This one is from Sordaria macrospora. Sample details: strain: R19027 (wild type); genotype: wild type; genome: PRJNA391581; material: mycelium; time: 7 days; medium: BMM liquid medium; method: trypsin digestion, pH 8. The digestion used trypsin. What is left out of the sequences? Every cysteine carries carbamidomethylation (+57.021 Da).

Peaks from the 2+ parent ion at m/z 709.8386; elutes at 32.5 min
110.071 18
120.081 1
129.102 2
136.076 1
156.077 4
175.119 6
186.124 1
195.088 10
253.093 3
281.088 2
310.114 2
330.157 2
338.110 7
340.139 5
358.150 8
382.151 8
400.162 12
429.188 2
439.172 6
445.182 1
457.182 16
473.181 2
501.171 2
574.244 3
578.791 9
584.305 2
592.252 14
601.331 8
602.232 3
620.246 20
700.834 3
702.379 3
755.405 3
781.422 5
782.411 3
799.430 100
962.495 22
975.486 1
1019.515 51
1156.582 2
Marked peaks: 175.119 = y1+, 601.331 = y5+, 702.379 = y6+, 799.430 = y7+, 962.495 = y8+, 1019.515 = y9+, 1156.582 = y10+, 578.791 = y10++, 400.162 = b3+, 457.182 = b4+, 620.246 = b5+, 584.305 = y5-NH3+, 781.422 = y7-H2O+, 782.411 = y7-NH3+, 382.151 = b3-H2O+, 439.172 = b4-H2O+, 602.232 = b5-H2O+, 429.188 = a4+, 592.252 = a5+, 700.834 = p-H2O++, 195.088 = HG internal, 253.093 = DH internal, 310.114 = DHG internal, 358.150 = HGY internal, 473.181 = DHGY internal, 110.071 = immonium H, 120.081 = immonium F, 136.076 = immonium Y
Interpretation: FDHGYPTPSLER
How sure: almost certain, 99%
Competing matches: none in contention
Modifications: none | Chemical formula: C64H91N17O20 | Calculated monoisotopic mass: 1417.6626 Da | Bond coverage: 7 of 11 | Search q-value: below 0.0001 | Organism: Sordaria macrospora | Neutral mass: 1417.663 Da | Order not shown by the fragments: F1-D2, P8-E11